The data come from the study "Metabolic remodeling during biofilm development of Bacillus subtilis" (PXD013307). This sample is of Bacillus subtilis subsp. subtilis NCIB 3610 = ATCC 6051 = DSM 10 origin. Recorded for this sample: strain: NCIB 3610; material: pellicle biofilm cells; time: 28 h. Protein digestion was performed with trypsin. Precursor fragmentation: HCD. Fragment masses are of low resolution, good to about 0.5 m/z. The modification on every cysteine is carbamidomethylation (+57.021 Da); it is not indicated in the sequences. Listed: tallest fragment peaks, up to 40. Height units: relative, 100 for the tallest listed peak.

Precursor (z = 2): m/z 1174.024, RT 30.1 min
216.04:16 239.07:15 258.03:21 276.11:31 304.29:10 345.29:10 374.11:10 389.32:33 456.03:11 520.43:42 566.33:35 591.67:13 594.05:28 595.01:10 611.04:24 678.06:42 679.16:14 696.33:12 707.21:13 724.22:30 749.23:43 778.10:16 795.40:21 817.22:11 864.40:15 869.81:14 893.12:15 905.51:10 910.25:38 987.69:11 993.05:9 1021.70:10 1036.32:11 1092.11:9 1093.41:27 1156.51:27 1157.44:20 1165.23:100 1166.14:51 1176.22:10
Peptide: QEDTHLADQTDTQDASAMIEK
How sure: high, 99%
PTMs: none; Molecular formula: C94H151N27O41S; Monoisotopic mass: 2346.0281 Da; Share of listed intensity explained: 66%; Cleavages seen: 11 of 20; Source protein: Uncharacterized protein YrvD (yrvD, O32045); Observed mass: 2346.033 Da; Stretches of unproven order: Q1-E2, D3-H5, Q9-D11, T12-Q13, A15-A17, E20-K21
Matched peaks:
* 276.11 = y2
* 389.32 = y3
* 520.43 = y4
* 749.23 = y7
* 864.40 = y8
* 1093.41 = y10
* 258.03 = b2
* 611.04 = b5
* 724.22 = b6
* 795.40 = b7
* 910.25 = b8
* 456.03 = b4-H2O
* 594.05 = b5-NH3
* 707.21 = b6-NH3
* 778.10 = b7-NH3
* 893.12 = b8-NH3
* 696.33 = a6
* 678.06 = y6 or b12++
* 1036.32 = b19++ or y19-H2O++
* 1165.23 = p-H2O++
* 595.01 = b5-NH3 isotope